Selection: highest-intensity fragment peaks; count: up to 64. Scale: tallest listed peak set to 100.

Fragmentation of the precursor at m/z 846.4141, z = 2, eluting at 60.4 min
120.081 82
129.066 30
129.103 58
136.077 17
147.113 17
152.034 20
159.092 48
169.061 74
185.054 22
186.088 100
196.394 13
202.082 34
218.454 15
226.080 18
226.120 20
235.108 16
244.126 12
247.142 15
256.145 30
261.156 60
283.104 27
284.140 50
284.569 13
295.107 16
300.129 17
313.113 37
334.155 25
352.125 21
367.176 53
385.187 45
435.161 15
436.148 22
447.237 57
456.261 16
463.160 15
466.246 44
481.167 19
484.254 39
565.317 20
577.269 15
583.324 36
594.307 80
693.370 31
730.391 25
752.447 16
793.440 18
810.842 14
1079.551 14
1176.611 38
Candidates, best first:
  GQNSEPWTVVFWNK (0.99)
PTMs: none | Calculated monoisotopic mass: 1690.8104 Da | Matched intensity: 70% | Cleavages seen: 9 of 13 | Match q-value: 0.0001 | Measured neutral mass: 1690.814 Da | Specificity: one end was not made by the enzyme | Order not shown by the fragments: G1-Q2, S4-E5, W7-V9
Ions assigned: 120.081 imm F, 129.103 y1-H2O, 147.113 y1, 159.092 imm W, 169.061 b2-NH3, 186.088 b2, 202.082 int NS, 244.126 y2-NH3, 247.142 int VF, 256.145 int PW-CO, 261.156 y2, 283.104 b3-NH3, 284.140 int PW, 300.129 b3, 334.155 int FW, 367.176 int PWT-H2O, 385.187 int PWT, 447.237 y3, 484.254 int PWTV, 577.269 y4-NH3, 583.324 int PWTVV, 594.307 y4, 693.370 y5, 730.391 int PWTVVF, 1079.551 y8, 1176.611 y9

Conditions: Conditions of this sample: material: conidial surface peptides (trypsin shaving); medium: potato dextrose agar. Proteins were proteolysed with trypsin. Instrument used: Q Exactive HF.